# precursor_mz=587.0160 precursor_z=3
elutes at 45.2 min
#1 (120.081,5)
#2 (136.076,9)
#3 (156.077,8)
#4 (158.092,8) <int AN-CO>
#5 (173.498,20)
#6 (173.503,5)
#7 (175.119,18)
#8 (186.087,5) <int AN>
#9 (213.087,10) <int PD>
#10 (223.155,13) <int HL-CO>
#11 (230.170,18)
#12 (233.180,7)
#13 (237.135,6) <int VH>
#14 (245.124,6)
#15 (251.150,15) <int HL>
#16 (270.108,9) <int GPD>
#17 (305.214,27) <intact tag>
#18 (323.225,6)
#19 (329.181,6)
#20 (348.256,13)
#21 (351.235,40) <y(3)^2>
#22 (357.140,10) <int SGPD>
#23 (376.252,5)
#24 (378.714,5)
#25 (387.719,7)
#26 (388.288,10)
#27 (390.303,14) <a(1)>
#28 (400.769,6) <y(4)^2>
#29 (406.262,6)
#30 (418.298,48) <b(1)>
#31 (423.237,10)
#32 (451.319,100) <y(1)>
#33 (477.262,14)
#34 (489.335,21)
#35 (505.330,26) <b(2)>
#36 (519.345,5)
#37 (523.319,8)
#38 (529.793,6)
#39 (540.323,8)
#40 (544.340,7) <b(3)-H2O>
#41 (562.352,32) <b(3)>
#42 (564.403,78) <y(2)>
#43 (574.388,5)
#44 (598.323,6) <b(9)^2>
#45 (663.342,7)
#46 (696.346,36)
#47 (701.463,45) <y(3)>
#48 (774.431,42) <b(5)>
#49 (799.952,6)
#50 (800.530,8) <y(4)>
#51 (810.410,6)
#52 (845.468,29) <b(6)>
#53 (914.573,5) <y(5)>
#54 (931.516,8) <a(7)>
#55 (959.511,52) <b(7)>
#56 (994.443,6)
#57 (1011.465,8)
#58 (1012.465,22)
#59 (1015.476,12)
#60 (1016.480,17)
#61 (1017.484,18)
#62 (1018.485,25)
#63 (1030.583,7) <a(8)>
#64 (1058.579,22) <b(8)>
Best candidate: (tmtpro)-ISGPDANVHLK(tmtpro) [almost certain]
Modifications: a TMTpro tag on the N-terminus and a TMTpro tag on K11
Elemental formula: C66[13C]14H133N17[15N]4O22
Theoretical neutral mass: 1758.0285 Da
Error: -1.3 ppm
Matched intensity: 63%
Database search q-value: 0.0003
Measured neutral mass: 1758.026 Da

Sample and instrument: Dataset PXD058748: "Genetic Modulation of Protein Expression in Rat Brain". Species: Rattus norvegicus. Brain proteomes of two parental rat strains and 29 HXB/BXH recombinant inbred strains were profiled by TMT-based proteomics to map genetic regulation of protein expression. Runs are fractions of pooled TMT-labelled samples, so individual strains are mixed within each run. Sample details: material: whole brain. The digestion used trypsin. Data were collected with HCD fragmentation on Orbitrap Fusion.